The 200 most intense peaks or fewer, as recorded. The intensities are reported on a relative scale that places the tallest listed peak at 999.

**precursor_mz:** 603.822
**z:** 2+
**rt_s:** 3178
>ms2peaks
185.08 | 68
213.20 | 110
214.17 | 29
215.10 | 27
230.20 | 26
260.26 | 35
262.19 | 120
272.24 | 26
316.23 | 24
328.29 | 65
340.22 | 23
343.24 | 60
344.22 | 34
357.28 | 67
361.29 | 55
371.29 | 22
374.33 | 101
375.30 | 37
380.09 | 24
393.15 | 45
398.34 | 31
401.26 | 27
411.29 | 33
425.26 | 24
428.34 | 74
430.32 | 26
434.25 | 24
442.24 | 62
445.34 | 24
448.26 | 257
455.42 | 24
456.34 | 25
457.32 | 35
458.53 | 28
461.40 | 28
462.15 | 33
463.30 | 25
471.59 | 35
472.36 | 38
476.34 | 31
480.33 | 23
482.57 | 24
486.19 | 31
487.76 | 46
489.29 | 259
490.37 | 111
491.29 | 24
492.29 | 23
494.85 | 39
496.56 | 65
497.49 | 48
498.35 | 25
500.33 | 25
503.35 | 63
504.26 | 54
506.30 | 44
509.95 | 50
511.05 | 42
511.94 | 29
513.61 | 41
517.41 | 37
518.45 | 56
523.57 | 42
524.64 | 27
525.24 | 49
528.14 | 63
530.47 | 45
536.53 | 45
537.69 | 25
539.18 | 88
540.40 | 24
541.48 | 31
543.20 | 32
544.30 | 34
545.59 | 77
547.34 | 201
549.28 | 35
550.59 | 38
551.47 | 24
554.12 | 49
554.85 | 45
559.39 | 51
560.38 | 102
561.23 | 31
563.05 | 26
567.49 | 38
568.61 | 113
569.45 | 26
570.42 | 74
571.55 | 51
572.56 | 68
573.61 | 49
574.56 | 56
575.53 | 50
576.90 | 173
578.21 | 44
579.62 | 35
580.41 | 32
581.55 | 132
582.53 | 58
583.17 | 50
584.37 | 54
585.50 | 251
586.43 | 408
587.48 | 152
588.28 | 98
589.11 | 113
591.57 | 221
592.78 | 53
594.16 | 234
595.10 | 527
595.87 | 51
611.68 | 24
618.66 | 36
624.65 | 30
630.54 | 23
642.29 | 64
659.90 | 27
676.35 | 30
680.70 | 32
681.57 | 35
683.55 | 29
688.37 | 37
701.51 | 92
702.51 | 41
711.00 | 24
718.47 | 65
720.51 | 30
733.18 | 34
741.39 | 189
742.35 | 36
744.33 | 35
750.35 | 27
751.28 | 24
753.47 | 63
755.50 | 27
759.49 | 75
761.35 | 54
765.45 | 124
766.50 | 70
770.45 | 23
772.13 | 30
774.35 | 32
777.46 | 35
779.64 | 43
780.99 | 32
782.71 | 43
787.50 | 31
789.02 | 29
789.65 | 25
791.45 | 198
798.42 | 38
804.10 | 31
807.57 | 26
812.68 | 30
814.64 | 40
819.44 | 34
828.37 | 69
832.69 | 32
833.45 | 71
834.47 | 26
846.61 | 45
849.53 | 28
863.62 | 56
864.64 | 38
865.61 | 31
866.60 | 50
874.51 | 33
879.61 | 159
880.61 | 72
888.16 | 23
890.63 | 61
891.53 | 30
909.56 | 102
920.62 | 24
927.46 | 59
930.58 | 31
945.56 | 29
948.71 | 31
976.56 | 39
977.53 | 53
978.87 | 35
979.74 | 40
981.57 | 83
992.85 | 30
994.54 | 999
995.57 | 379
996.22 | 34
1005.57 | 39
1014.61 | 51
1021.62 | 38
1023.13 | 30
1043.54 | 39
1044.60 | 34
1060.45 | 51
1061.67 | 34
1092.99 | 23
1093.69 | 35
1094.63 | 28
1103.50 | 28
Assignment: LVDNYIDNLK
Probability correct: 0.99
Formula: C54H87N13O18; Calculated mass: 1205.6292 Da; Explained intensity: 27%; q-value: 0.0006
Peaks accounted for: b2 (213.20) | y2 (260.26) | b3 (328.29) | y3 (374.33) | b4-NH3 (425.26) | b4 (442.24) | y4 (489.29) | y4 iso1 (490.37) | y9(2+) (547.34) | precursor-H2O(2+) (595.10) | b6 (718.47) | y6 (765.45) | y6 iso1 (766.50) | b7 (833.45) | b7 iso1 (834.47) | y7 (879.61) | y7 iso1 (880.61) | y8 (994.54) | y8 iso1 (995.57)

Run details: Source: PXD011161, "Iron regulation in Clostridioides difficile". The specimen is from Clostridioides difficile 050-P50-2011. Proteolysis: trypsin. Tandem mass spectra were obtained on LTQ Orbitrap Elite by means of CID fragmentation. Fragment m/z values are accurate only to about 0.5.